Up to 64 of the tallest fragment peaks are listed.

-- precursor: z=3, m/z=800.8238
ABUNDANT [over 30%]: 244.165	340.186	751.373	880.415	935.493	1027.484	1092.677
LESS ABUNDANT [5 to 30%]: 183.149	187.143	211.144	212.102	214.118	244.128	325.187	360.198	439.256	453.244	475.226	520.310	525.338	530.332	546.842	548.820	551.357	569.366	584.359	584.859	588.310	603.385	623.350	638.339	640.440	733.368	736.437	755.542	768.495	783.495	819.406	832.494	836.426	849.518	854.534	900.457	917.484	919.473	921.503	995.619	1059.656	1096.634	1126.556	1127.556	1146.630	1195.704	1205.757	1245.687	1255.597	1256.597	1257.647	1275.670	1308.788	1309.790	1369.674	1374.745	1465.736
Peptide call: LLGK[Carboxymethyl]VTIAQGGVLPNIQAVLLPK (moderate)
Observed mass: 2399.450 Da
Peak identities:
214.118: int. GGV
244.165: y2
325.187: int. LPN
453.244: int. PNIQ
520.310: b10++
546.842: y10++
548.820: b11++
551.357: b5-H2O
569.366: b5
603.385: y11++
623.350: int. PNIQAV
640.440: y6
768.495: y7
783.495: b7
854.534: b8
995.619: y9
1092.677: y10
1096.634: b11
1195.704: b12
1205.757: y11
1308.788: b13
1309.790: b13 M+1

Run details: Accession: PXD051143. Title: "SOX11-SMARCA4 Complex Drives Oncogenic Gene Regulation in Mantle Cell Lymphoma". Taxon: Homo sapiens. Recorded for this sample: strain: JVM2; material: nuclear protein extract; genotype: BioID2-SOX11 fusion; treatment: doxycycline 0.1 ug/mL and biotin 50 uM; time: 24 h; extract: streptavidin pull-down of biotinylated proteins. The protease here was trypsin. The measurements used Orbitrap Fusion Lumos as the mass spectrometer and HCD for fragmentation.